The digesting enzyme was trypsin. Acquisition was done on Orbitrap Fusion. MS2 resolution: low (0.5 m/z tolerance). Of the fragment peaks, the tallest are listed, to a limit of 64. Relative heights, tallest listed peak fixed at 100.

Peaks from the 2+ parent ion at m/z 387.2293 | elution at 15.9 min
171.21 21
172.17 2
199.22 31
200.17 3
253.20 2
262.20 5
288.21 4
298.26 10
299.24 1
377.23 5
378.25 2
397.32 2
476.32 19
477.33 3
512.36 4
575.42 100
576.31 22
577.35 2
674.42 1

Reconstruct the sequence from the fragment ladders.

The precursor sits at m/z 387.2293 with charge 2+, so the neutral mass is 772.444 Da.

The y ladder begins at 19.018 (water plus a proton) and is read from the C-terminus:
y2 262.20: +243.18 = maybe D + K/Q, or E + N, or G + W, or R + S; order not shown
y3 377.23: +115.03 = D
y4 476.32: +99.09 = V
y5 575.42: +99.10 = V
From the final y ion to the full peptide (MH+): 198.03 = maybe P + T, or V + V; order not shown

Here is the b series, read from the N-terminus and starting from a proton (1.007):
b2 199.22: +198.21 = maybe P + T, or V + V; order not shown
b3 298.26: +99.04 = V
b4 397.32: +99.06 = V
b5 512.36: +115.04 = D
MH+ less water exceeds the last b ion by 243.08, corresponding to maybe D + K/Q, or E + N, or G + W, or R + S; order not shown

Putting the steps together: {198.21}VVD{243.18}. This is not a full sequence.

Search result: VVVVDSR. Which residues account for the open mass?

198.21 Da is VV, whose residues add up to 198.137.
243.18 Da is SR, whose residues add up to 243.133.
Whole peptide: calculated 772.444 Da, measured 772.444.

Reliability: confident
Peak identities:
* 575.42 = y(5)+
* 199.22 = b(2)+
* 576.31 = y(5)+ M+1
* 171.21 = a(2)+
* 476.32 = y(4)+
* 298.26 = b(3)+
* 377.23 = y(3)+
* 262.20 = y(2)+
* 288.21 = y(5)++
* 512.36 = b(5)+
* 477.33 = y(4)+ M+1
* 397.32 = b(4)+
* 378.25 = y(3)+ M+1